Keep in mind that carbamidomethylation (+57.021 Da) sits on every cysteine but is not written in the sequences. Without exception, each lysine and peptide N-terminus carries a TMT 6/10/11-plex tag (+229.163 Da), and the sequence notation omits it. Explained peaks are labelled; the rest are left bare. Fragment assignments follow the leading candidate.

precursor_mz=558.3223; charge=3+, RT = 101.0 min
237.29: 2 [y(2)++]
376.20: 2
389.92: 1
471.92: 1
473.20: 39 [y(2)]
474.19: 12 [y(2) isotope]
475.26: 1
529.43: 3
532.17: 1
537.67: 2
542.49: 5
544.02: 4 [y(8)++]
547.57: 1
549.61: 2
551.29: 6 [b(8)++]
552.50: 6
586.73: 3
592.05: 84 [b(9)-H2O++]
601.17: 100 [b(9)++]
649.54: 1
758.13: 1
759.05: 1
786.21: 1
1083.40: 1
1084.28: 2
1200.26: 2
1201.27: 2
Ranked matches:
1. LQDAELDSVPK, probability 90%
PTMs: only the fixed ones
Monoisotopic mass: 1671.9449 Da
Precursor mass error: +0.1 ppm
Matched intensity: 86%
Bond coverage: 3 of 10
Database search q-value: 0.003
From protein: Synaptosomal-associated protein 29 (Snap29, Q9ERB0)
Residues: 170-180
Measured neutral mass: 1671.945 Da
Order not fixed by the main ion series: L1-D3, A4-S8, P10-K11

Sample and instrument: Organisms in this study: Homo sapiens and Mus musculus. Experimental condition: material: hippocampus; tmt channels: Ubqln2 knockout and wild type littermates mixed; method: TMT10-plex SPS-MS3, Orbitrap Fusion; fraction: 12. The protein sample was treated with trypsin for digestion. Fragment ions were generated by CID. Fragments were measured at unit resolution, so match them within 0.5 m/z.